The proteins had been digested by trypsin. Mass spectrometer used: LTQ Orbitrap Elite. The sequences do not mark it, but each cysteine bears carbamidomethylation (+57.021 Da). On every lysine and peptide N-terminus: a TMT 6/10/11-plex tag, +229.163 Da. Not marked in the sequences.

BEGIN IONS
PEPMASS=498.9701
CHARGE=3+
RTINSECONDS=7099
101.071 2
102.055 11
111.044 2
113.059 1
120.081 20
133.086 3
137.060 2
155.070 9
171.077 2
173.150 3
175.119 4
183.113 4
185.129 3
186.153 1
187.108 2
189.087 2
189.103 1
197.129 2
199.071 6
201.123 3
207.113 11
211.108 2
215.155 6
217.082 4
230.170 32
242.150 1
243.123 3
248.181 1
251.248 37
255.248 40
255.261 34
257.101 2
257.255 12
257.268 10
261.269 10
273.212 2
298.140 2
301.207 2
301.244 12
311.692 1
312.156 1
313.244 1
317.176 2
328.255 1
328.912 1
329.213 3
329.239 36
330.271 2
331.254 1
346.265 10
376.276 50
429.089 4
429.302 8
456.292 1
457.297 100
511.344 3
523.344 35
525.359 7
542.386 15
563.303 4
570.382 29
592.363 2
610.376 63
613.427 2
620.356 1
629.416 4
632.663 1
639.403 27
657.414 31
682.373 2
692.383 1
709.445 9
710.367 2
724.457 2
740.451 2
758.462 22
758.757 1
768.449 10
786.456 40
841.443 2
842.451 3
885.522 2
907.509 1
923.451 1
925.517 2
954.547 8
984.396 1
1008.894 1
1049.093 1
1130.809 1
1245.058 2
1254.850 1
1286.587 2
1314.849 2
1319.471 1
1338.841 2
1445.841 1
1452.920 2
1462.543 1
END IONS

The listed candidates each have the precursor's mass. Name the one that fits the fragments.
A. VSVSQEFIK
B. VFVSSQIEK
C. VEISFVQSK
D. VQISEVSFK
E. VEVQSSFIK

VQISEVSFK, labeled D. Matched fragment ions of the b and y series: 2 for A, 2 for B, 2 for C, 11 for D and 2 for E.

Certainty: very high
Assignments: 101.071 Imm-Q, 102.055 Imm-E, 120.081 Imm-F, 183.113 int. IS-18, 187.108 int. VS, 189.087 int. SE-28, 199.071 int. SE-18, 201.123 int. IS, 217.082 int. SE, 230.170 whole tag, 242.150 int. QI, 301.244 a1, 329.239 b1, 376.276 y1, 429.302 a2, 457.297 b2, 523.344 y2, 542.386 a3, 570.382 b3, 592.363 y3-18, 610.376 y3, 629.416 a4, 639.403 b4-18, 657.414 b4, 709.445 y4, 758.462 a5, 768.449 b5-18, 786.456 b5, 885.522 b6, 907.509 y6-18, 925.517 y6, 954.547 b7-18